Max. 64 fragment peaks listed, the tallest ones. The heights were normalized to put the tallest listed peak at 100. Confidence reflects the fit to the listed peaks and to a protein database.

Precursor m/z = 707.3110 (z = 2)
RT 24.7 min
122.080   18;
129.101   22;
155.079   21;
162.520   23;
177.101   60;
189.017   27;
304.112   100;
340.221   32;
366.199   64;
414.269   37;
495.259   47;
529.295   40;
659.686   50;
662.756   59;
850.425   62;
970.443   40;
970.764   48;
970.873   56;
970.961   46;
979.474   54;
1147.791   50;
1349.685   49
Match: TSDMESSFDIGPK, highly likely
PTMs: none
Elemental formula: C59H92N14O24S
Error: -3.9 ppm
Species: Spironucleus salmonicida
Fragment matches: 129.10 is y1-H2O, 304.11 is b3, 414.27 is y4, 529.30 is y5, 850.43 is y8, 979.47 is y9

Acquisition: In terms of species, the sample is from Spironucleus salmonicida. Sample conditions: extract: native anti-HA co-immunoprecipitation eluate. Enzyme: trypsin. The spectra were recorded on Orbitrap Fusion Lumos.